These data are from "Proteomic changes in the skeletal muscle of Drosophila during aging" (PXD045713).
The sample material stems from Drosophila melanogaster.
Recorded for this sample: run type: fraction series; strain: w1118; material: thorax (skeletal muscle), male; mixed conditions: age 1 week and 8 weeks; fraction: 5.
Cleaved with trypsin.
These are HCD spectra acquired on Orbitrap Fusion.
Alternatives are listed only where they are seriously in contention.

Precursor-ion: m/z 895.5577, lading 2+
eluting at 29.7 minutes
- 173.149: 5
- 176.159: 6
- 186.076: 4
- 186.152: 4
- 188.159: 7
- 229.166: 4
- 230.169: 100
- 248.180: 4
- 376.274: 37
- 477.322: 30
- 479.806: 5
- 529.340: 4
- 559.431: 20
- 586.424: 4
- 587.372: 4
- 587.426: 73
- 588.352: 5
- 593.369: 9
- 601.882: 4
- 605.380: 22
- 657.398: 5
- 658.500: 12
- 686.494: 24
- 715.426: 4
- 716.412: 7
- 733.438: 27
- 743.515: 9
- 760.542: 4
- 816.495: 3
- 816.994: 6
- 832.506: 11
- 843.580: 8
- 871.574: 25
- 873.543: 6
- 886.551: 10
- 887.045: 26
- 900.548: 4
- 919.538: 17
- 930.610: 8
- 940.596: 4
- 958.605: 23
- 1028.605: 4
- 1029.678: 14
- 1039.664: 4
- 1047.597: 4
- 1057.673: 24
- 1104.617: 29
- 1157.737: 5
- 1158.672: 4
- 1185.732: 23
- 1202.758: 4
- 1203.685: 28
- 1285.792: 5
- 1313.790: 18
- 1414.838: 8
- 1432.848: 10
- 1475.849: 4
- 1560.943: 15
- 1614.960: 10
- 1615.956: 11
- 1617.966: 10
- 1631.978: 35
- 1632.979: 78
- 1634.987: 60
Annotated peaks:
  376.27 y1 +K(+229.16)
  477.32 y2 +T
  605.38 y3 +Q
  733.44 y4 +Q
  832.51 y5 +V
  919.54 y6 +S
  1047.60 y7 +Q
  1104.62 y8 +G
  1203.69 y9 +V
  587.43 b1 +(+229.16)-K(+229.16)
  686.49 b2 +V
  743.52 b3 +G
  871.57 b4 +Q
  958.61 b5 +S
  479.81 b5++
  1057.67 b6 +V
  529.34 b6++
  1185.73 b7 +Q
  593.37 b7++
  1313.79 b8 +Q
  657.40 b8++
  1414.84 b9 +T
  587.37 y3-H2O
  588.35 y3-NH3
  715.43 y4-H2O
  716.41 y4-NH3
  940.60 b5-H2O
  1039.66 b6-H2O
  559.43 a1
  658.50 a2
  843.58 a4
  930.61 a5
  1029.68 a6
  1157.74 a7
  1285.79 a8
  886.55 parent-H2O++
  887.05 parent-NH3++
  230.17 tag ion
What it could be:
1. (+229.16)-K(+229.16)VGQSVQQTK(+229.16) - 0.99
Elemental formula: C70[13C]12H143N18[15N]3O22
Calculated mass: 1789.1030 Da
Share of listed intensity explained: 69%
Backbone bonds with an ion: 9 of 9
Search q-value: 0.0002
Measured neutral mass: 1789.101 Da